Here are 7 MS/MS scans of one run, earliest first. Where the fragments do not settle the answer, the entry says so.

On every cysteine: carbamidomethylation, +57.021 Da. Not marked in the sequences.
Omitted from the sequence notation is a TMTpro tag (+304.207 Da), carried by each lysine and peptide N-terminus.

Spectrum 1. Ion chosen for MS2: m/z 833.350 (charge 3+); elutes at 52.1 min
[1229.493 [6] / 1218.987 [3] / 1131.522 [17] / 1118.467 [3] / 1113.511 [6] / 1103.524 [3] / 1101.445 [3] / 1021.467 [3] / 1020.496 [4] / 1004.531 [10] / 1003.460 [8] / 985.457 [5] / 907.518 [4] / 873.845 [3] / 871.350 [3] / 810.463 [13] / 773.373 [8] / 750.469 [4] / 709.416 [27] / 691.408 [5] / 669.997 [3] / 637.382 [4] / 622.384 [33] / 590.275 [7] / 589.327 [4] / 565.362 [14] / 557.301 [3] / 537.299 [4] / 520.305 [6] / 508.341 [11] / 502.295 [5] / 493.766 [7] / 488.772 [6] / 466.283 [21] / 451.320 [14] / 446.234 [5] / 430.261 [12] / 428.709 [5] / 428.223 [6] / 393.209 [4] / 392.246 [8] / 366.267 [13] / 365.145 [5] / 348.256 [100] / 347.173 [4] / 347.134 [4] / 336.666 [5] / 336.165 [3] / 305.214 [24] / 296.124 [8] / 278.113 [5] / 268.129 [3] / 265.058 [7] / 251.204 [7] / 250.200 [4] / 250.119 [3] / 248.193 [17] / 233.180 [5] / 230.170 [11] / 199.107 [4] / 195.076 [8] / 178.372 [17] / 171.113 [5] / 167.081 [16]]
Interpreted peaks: y1 +K at 451.320 | y2 +G at 508.341 | y3 +G at 565.362 | y4 +G at 622.384 | y5 +S at 709.416 | y6 +T at 810.463 | y7 +P at 907.518 | b1 +S at 392.246 | b2 +Q at 520.305 | y5-H2O at 691.408 | y8-H3PO4++ at 488.772 | y9-H3PO4++ at 537.299 | b2-H2O at 502.295 | b3-H3PO4 at 589.327 | b5-H3PO4 at 871.350 | b7-H3PO4 at 1101.445 | b8-H3PO4 at 1229.493 | whole tag at 305.214
Ranked matches:
- SQS(ph)S(ph)DTEQPS(ph)PTSGGGK (80%)
- SQS(ph)SDT(ph)EQPS(ph)PTSGGGK (10%)
Localization is not certain.

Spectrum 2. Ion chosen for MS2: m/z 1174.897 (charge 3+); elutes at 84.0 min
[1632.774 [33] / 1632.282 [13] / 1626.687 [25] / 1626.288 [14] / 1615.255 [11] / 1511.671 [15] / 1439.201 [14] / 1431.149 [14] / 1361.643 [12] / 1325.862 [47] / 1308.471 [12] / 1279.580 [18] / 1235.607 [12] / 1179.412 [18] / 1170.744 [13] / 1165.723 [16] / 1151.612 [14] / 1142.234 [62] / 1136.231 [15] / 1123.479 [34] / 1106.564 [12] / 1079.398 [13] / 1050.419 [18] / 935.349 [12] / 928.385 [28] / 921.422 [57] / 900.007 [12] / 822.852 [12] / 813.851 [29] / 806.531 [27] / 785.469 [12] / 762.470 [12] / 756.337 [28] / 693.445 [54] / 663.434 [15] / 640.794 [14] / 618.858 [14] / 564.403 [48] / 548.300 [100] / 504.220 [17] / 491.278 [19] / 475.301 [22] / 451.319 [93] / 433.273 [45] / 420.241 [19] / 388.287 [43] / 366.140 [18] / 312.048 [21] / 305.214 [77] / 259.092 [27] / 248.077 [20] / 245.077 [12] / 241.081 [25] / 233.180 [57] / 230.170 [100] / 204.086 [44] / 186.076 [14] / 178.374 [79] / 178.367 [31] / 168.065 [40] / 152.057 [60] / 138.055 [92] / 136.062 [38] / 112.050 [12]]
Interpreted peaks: y1 +K at 451.319 | y2 +L at 564.403 | y3 +E at 693.445 | y4 +I at 806.531 | y6 +SK at 1325.862 | y6++ at 663.434 | y8++ +ED at 785.469 | y10++ +ND at 900.007 | b1 +Q at 433.273 | b2 +N(deam) at 548.300 | y14-H2O++ at 1151.612 | y20-H3PO4++ at 1439.201 | b11-H3PO4 at 1511.671 | b11-H3PO4++ at 756.337 | b12-H3PO4 at 1626.687 | b12-H3PO4++ at 813.851 | b14-H3PO4++ at 928.385 | b16-H3PO4++ at 1050.419 | b20-H3PO4++ at 1431.149 | p-H3PO4+++ at 1142.234 | internal SKIE at 762.470 | whole tag at 305.214
Ranked matches:
- QN(deam)GS(ph)NDSDRYSDNDEDSKIELK (90%)

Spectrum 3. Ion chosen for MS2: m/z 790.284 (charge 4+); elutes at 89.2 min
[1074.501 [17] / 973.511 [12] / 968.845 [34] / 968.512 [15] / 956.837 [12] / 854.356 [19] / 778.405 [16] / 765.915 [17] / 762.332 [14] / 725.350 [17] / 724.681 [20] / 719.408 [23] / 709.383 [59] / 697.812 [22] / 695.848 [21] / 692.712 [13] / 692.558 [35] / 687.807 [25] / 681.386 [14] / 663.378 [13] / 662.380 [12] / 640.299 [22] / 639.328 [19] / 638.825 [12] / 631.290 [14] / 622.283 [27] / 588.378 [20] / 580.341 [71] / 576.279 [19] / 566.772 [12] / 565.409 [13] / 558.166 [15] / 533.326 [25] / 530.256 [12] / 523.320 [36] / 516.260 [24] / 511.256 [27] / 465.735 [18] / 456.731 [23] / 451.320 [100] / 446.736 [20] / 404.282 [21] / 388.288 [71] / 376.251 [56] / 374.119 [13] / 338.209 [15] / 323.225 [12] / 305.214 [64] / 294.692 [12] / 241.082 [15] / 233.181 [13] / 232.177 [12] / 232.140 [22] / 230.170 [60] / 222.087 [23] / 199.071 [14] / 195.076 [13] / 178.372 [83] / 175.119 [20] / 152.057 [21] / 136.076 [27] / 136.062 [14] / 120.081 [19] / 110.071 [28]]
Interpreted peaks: y1 +K at 451.320 | y2 +H at 588.378 | y2++ at 294.692 | y3++ +S at 338.209 | y5++ +GC at 446.736 | y6++ +E at 511.256 | y8++ +EE at 640.299 | y9++ +D at 697.812 | y10++ +E at 762.332 | b1 +A at 376.251 | b2 +F at 523.320 | b3 +G at 580.341 | b4 +E at 709.383 | y7-H2O++ at 566.772 | y8-H2O++ at 631.290 | y12-H3PO4++ at 854.356 | b5-H3PO4 at 778.405 | a4 at 681.386 | internal EDE at 374.119 | imm H at 110.071 | imm F at 120.081 | whole tag at 305.214
Ranked matches:
- AFGES(ph)S(ph)T(ph)ES(ph)DEDEEEGCSHK (98%)

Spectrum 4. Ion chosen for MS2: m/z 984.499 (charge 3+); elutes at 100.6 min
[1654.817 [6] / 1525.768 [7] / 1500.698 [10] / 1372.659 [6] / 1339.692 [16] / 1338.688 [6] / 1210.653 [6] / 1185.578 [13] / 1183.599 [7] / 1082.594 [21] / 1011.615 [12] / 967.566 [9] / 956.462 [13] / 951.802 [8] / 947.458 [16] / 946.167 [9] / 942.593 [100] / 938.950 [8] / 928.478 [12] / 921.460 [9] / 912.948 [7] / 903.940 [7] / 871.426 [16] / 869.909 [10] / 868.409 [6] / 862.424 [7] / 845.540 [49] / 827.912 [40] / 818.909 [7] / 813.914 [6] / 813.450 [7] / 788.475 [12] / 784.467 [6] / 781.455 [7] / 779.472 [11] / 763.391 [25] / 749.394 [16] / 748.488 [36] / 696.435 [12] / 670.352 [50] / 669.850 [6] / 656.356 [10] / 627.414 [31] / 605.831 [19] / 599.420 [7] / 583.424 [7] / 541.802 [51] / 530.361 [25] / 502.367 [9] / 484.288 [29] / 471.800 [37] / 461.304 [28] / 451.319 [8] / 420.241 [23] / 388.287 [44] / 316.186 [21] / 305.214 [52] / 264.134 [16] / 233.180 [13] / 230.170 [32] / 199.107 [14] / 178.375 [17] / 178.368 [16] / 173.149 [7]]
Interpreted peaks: y3 +PTV at 316.186 | y4 +K at 748.488 | y5 +P at 845.540 | y6 +P at 942.593 | y6++ at 471.800 | y12++ at 871.426 | b1 +D at 420.241 | b3 +KD at 967.566 | b3++ at 484.288 | b4 +D at 1082.594 | b4++ at 541.802 | b5 +Q at 1210.653 | b5++ at 605.831 | b6 +E at 1339.692 | b6++ at 670.352 | b7 +W at 1525.768 | b7++ at 763.391 | b8 +E at 1654.817 | b8++ at 827.912 | y7-H2O at 1011.615 | b8-H2O++ at 818.909 | b9-H3PO4++ at 862.424 | b10-H3PO4++ at 912.948 | b11-H3PO4++ at 956.462 | internal PT at 199.107 | internal PK-CO at 502.367 | internal PK at 530.361 | internal PPK at 627.414 | whole tag at 305.214
Ranked matches:
- DKDDQEWES(ph)TSPPKPTV (99%)

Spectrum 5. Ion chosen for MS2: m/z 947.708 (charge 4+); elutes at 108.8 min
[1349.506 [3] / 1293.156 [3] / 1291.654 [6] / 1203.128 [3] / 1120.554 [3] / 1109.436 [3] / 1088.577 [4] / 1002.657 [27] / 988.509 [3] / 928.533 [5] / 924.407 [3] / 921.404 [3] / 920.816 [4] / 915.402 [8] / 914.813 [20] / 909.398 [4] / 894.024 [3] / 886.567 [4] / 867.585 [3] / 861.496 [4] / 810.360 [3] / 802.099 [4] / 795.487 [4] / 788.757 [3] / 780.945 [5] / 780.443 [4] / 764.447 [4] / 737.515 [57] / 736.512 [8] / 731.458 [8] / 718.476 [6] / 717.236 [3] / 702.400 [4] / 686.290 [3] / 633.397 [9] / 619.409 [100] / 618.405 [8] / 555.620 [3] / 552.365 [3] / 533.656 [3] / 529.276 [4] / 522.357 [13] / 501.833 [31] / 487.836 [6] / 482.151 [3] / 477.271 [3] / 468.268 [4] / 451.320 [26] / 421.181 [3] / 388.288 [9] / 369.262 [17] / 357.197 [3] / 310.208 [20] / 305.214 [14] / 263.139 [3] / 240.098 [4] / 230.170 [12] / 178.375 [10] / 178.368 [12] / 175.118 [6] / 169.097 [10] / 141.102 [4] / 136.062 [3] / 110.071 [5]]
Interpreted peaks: y1 +K at 451.320 | y2 +A at 522.357 | y3 +P at 619.409 | y3++ at 310.208 | y4 +V at 718.476 | y6 +PA at 886.567 | b1 +K at 737.515 | b1++ at 369.262 | b4 +PPA at 1002.657 | b4++ at 501.833 | b9++ at 780.443 | b7-H3PO4++ at 633.397 | b9-H3PO4++ at 731.458 | b10-H3PO4++ at 795.487 | internal PA-CO at 141.102 | internal PA at 169.097 | internal PPS(ph)PVQ at 686.290 | whole tag at 305.214 | b9++ iso1 at 780.945
Ranked matches:
- KPPAPPS(ph)PVQSQS(ph)PS(ph)TNWS(ph)PAVPAK (30%)
- KPPAPPS(ph)PVQS(ph)QS(ph)PSTNWS(ph)PAVPAK (25%)
- KPPAPPS(ph)PVQSQS(ph)PST(ph)NWS(ph)PAVPAK (15%)
- none of these (30%)
Localization is not certain.

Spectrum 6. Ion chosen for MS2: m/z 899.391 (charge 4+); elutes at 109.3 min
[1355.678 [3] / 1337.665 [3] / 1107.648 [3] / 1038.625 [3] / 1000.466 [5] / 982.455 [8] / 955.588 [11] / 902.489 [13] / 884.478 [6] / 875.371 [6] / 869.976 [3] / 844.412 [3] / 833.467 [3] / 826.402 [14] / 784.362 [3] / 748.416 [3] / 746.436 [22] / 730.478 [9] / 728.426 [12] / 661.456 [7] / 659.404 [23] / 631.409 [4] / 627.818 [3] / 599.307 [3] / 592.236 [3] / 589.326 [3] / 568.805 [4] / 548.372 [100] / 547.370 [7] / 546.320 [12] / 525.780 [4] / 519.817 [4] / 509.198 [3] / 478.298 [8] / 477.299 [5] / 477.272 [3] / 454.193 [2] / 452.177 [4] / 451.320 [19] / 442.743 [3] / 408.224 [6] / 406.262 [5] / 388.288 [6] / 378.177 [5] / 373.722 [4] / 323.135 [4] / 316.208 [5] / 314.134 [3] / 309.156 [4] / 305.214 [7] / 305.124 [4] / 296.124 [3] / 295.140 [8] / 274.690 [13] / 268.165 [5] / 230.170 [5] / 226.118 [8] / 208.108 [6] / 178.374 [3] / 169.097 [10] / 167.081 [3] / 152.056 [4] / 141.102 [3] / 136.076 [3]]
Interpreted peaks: y1 +K at 451.320 | y2 +P at 548.372 | y2++ at 274.690 | y3 +L at 661.456 | b1 +T at 406.262 | b2 +A at 477.299 | b5 +SIS(ph) at 844.412 | y4-H3PO4 at 730.478 | y6-H3PO4 at 955.588 | y6-H3PO4++ at 478.298 | y7-H3PO4++ at 568.805 | b3-H2O at 546.320 | b4-H2O at 659.404 | b5-H3PO4 at 746.436 | b5-H2O at 826.402 | b6-H3PO4 at 833.467 | b7-H3PO4 at 1000.466 | internal PA-CO at 141.102 | internal PA at 169.097 | internal PQ at 226.118 | internal PAV at 268.165 | internal PSE-H2O at 296.124 | internal PSE at 314.134 | imm Y at 136.076 | whole tag at 305.214
Ranked matches:
- TASIS(ph)SS(ph)PSEGTPAVGSYGCT(ph)PQS(ph)LPK (65%)
- TASIS(ph)SS(ph)PSEGT(ph)PAVGSYGCTPQS(ph)LPK (10%)
- none of these (25%)
Localization is not certain.

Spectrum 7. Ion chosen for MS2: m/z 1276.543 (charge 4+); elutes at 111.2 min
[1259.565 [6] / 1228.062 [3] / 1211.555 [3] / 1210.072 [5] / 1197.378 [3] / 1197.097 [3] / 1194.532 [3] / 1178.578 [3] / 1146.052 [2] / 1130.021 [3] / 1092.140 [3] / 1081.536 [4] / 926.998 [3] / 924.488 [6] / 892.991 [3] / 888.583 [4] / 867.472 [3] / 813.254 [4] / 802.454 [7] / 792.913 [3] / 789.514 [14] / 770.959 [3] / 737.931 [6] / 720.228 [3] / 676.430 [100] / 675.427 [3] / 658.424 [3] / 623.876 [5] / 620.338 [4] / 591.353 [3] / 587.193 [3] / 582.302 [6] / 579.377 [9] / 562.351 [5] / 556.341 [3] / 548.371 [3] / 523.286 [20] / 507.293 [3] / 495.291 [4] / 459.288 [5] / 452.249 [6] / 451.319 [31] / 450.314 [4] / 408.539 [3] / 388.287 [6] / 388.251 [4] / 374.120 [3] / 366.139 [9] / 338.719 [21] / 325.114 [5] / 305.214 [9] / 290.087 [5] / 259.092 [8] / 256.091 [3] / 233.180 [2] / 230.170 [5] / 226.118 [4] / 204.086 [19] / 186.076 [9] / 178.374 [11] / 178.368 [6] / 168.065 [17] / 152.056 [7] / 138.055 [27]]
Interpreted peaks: y1 +K at 451.319 | y2 +Q at 579.377 | y3 +P at 676.430 | y3++ at 338.719 | y4 +I at 789.514 | y5 +V at 888.583 | b1 +M(ox) at 452.249 | b2 +A at 523.286 | b3 +P at 620.338 | b6++ +PPK at 623.876 | b8++ +EV at 737.931 | b9++ +E at 802.454 | b11++ +ED at 924.488 | b14++ +S(ph)ED at 1130.021 | b15++ +E at 1194.532 | y2-NH3 at 562.351 | y3-H2O at 658.424 | b2-CH4SO at 459.288 | b3-CH4SO at 556.341 | b16-H3PO4++ at 1210.072 | a2 at 495.291 | internal PQ at 226.118 | internal EE at 259.092 | internal EED at 374.120 | whole tag at 305.214
Ranked matches:
- M(ox)APPPKEVEEDS(ph)EDEEMSEDEDDS(ph)S(ph)GEEEVVIPQK (30%)
- M(ox)APPPKEVEEDS(ph)EDEEMS(ph)EDEDDS(ph)SGEEEVVIPQK (25%)
- M(ox)APPPKEVEEDS(ph)EDEEMS(ph)EDEDDSS(ph)GEEEVVIPQK (25%)
- none of these (20%)
Localization is not certain.

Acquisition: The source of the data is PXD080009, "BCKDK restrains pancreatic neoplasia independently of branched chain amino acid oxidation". This sample is of Mus musculus origin. Proteins were proteolysed with trypsin. Recorded with HCD fragmentation (instrument: Orbitrap Fusion Lumos).